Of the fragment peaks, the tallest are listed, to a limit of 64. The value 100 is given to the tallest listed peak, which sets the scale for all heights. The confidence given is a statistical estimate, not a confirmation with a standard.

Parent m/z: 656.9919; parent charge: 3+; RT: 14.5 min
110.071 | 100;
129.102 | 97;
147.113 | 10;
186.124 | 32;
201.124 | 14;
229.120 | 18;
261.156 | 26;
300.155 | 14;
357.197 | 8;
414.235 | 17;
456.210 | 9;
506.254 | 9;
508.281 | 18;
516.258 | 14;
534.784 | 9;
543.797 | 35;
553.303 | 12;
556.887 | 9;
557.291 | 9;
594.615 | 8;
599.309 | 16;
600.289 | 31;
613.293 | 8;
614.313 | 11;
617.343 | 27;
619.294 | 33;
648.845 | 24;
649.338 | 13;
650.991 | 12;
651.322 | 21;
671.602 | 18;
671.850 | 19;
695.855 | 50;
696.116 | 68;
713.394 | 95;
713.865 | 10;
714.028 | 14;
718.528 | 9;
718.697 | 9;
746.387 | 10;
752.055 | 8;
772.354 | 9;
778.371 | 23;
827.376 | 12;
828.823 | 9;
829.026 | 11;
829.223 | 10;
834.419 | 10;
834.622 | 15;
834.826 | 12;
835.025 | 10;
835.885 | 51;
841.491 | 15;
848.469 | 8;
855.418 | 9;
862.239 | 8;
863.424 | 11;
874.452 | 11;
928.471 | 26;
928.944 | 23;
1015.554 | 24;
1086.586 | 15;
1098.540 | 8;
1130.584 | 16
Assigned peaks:
110.071 imm H
129.102 y1-H2O
147.113 y1
261.156 y2
357.197 int(PMK)
414.235 b4
506.254 y8++
599.309 y10++
600.289 y15+++
617.343 y5
619.294 y16+++
650.991 prec-H2O+++
651.322 prec-NH3+++
746.387 y6
772.354 b7
778.371 y13++
827.376 y14-NH3++
835.885 y14++
874.452 y7
1098.540 y9
Top candidate: LGKDGWDVSHQEPMKNK
Certainty: confident, 99%
Also possible: none close
Modifications: none | Elemental formula: C85H133N25O27S | Monoisotopic mass: 1967.9523 Da | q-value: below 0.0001 | Protein: Non-specific serine/threonine protein kinase (Amuc_1769, B2UMN1) | Taxon: Akkermansia muciniphila | Neutral mass: 1967.954 Da | Order taken from the database: G5-D7, P13-K15
Probable second peptide in the scan: DLASSKPELQAR [z=2] - b2 229.120, b3 300.155, y6 713.394, y7 841.491, y9 1015.554, y10 1086.586

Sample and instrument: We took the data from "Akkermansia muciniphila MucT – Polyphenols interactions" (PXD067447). Biological source: Akkermansia muciniphila ATCC BAA-835. Recorded for this sample: strain: MucT (ATCC BAA-835); material: cells; medium: basal medium; treatment: vehicle control; time: 12 h. Cleavage enzyme: trypsin. The peptide ions were fragmented by HCD; the mass spectrometer was Orbitrap Exploris 480.